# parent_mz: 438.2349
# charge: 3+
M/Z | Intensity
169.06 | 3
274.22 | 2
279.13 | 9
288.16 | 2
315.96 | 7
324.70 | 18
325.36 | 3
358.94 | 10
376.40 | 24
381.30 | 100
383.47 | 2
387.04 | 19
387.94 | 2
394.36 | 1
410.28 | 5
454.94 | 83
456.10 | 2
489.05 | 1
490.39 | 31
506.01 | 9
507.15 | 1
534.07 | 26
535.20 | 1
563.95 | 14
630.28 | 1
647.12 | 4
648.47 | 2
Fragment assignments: 169.06 b2-H2O+ | 324.70 y6++ | 376.40 y10+++ | 381.30 y7++ | 387.04 b4-H2O+ | 387.94 b4-H2O+ 13C | 454.94 y8++ | 490.39 y9++ | 563.95 y10++
Proposed peptides:
- EGFAFITTGNKK (99%)
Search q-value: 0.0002
Precursor neutral mass: 1311.683 Da

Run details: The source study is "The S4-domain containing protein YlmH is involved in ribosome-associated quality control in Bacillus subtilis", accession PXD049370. Species sampled: Bacillus subtilis subsp. subtilis str. 168. Sample details: strain: 168; material: cells; medium: LB; extract: anti-FLAG affinity pull-down, in-gel tryptic digest. Enzyme: trypsin. Instrument of acquisition: Q Exactive Plus. Fragment tolerance: 0.5 m/z.